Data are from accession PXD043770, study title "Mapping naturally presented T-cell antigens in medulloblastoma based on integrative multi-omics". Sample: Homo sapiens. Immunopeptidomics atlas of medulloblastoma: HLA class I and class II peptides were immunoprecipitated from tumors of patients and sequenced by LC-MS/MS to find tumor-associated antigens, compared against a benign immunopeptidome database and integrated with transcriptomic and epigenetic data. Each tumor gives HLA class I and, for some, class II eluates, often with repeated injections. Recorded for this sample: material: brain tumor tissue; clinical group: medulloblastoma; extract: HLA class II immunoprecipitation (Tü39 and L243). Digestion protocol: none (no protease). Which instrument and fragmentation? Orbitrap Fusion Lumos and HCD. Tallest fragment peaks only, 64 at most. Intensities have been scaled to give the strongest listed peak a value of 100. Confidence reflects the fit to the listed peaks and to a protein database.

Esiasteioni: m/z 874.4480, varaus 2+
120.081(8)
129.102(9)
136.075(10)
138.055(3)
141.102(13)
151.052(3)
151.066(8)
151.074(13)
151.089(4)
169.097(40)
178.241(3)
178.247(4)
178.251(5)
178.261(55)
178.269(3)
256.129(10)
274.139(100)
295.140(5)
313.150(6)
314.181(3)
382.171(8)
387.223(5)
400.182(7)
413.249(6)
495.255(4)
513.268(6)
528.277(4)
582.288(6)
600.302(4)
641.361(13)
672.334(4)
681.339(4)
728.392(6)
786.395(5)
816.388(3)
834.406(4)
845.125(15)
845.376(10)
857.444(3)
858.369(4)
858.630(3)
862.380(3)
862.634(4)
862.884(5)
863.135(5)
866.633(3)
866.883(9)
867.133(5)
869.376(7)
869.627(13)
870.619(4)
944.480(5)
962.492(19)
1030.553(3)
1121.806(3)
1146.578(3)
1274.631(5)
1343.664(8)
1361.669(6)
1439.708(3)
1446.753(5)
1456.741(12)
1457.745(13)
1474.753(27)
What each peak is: 274.139 [y3]; 169.097 [internal PA]; 1474.753 [b14]; 962.492 [b9]; 141.102 [internal PA-28]; 641.361 [b6]; 1457.745 [b14-18 M+1]; 1456.741 [b14-18]; 256.129 [y3-18]; 1343.664 [b13-18]; 120.081 [F immonium]; 400.182 [internal SPSQ]; 1361.669 [b13]; 313.150 [internal PSQ]; 513.268 [internal PSQSL]; 728.392 [b7]; 413.249 [b4]; 944.480 [b9-18]; 1446.753 [a14]; 387.223 [y4]; 786.395 [y8]; 295.140 [internal PSQ-18]; 1274.631 [b12]; 528.277 [b5]; 681.339 [b13^2+]; 672.334 [b13-18^2+]; 857.444 [b8-18]; 314.181 [b3]; 1146.578 [b11]
Top hit: ANKVDLSFSPSQSLPAS
Match probability: 99%
Mods: none
Elemental formula: C76H122N20O27
Calculated monoisotopic mass: 1746.8788 Da
Explained intensity: 58%
Bonds covered: 10 of 16
Protein match: Alpha-2-macroglobulin (A2M, P01023)
Position in protein: 565-581
Neutral mass: 1746.881 Da
Order not shown by the fragments: A1-K3, F8-S9, P10-S11, P15-S17